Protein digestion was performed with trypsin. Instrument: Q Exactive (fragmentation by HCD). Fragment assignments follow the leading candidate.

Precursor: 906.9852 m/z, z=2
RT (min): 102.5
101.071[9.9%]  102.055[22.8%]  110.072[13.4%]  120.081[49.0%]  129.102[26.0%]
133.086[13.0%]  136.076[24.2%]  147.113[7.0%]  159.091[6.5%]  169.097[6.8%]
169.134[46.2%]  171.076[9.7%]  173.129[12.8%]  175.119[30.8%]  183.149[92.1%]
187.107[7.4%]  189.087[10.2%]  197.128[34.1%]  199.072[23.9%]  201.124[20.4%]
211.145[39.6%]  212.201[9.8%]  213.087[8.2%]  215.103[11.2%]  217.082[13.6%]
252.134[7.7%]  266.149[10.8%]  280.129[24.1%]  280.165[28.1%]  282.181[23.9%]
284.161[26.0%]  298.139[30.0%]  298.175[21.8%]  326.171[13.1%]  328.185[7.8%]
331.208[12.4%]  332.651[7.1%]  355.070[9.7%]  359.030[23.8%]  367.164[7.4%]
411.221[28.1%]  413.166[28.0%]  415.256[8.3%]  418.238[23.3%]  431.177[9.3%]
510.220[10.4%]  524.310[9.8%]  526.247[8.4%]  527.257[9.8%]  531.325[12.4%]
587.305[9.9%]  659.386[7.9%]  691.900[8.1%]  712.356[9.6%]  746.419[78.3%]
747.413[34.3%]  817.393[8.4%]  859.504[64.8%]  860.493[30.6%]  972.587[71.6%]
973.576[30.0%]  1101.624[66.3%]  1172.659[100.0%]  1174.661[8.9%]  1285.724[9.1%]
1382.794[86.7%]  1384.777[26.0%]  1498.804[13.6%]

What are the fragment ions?
y(1) at 175.119, y(3) at 331.208, y(4) at 418.238, y(5) at 531.325, y(6) at 659.386, y(7) at 746.419, y(8) at 859.504, y(9) at 972.587, y(10) at 1101.624, y(11) at 1172.659, y(12) at 1285.724, y(13) at 1382.794, y(13)^2 at 691.900, b(2) at 217.082, b(4) at 431.177, b(7) at 712.356, b(2)-H2O at 199.072, b(3)-H2O at 298.139, b(4)-H2O at 413.166, b(5)-H2O at 510.220, a(1) at 102.055, a(2) at 189.087, internal-SV-H2O at 169.097, internal-LS-CO at 173.129, internal-PI-CO at 183.149, internal-SV at 187.107, internal-LS at 201.124, internal-PI at 211.145, internal-DP at 213.087, internal-VD at 215.103, internal-PIA at 282.181, internal-DPI at 326.171, internal-PIAE at 411.221, internal-PIAEL at 524.310, imm(Q) at 101.071

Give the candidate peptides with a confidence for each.
ESVDPIAELLSQLSGVR [0.99]

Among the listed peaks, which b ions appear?
b2, b4 and b7.

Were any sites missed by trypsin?
Missed sites: 0.

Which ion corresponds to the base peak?
Peak m/z 1172.659 -> y(11): the last 11 residues (AELLSQLSGVR), charge 1+.

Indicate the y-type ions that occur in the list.
y1, y3, y4, y5, y6, y7, y8, y9, y10, y11, y12 and y13.